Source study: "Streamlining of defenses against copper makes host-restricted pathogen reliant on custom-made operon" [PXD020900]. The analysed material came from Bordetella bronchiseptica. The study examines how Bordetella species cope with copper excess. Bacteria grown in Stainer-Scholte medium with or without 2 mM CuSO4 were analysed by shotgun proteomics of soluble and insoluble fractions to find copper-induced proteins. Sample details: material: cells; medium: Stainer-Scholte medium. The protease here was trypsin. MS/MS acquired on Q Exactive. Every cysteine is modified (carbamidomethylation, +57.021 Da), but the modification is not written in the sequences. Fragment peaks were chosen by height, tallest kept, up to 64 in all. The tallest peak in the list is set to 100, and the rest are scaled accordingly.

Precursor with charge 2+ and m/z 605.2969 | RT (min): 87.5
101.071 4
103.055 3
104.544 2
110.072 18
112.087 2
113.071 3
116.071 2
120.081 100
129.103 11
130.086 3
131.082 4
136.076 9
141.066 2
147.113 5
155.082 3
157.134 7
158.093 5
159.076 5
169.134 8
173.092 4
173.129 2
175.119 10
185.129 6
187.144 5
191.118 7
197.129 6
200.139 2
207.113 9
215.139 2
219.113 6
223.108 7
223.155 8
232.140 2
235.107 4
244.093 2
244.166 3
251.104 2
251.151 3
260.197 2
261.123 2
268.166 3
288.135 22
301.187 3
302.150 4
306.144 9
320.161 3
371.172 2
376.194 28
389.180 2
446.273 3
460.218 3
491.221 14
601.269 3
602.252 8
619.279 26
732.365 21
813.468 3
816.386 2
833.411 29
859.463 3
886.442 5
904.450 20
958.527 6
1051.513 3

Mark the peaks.
ion	m/z
y1	175.119
y2	232.140
y4	376.194
y5	491.221
y6	619.279
y7	732.365
y8	833.411
y9	904.450
y10	1051.513
b2	159.076
b3	306.144
y1-NH3	158.093
y3-NH3	302.150
y6-H2O	601.269
y6-NH3	602.252
y9-H2O	886.442
b2-H2O	141.066
b3-H2O	288.135
b5-H2O	460.218
b8-H2O	816.386
a2	131.082
AT-H2O internal	155.082
AT internal	173.092
TL-CO internal	187.144
FA-CO internal	191.118
TL-H2O internal	197.129
SF-CO internal	207.113
TL internal	215.139
FA internal	219.113
SF internal	235.107
QD internal	244.093
FAT internal	320.161
imm. Q	101.071
imm. R-NH3	112.087
imm. F	120.081

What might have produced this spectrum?
ASFATLQDGSGR [99%]

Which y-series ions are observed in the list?
y1, y2, y4, y5, y6, y7, y8, y9 and y10.

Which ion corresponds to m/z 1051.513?
For m/z 1051.513, the assignment is y10: the last 10 residues (FATLQDGSGR), charge 1+.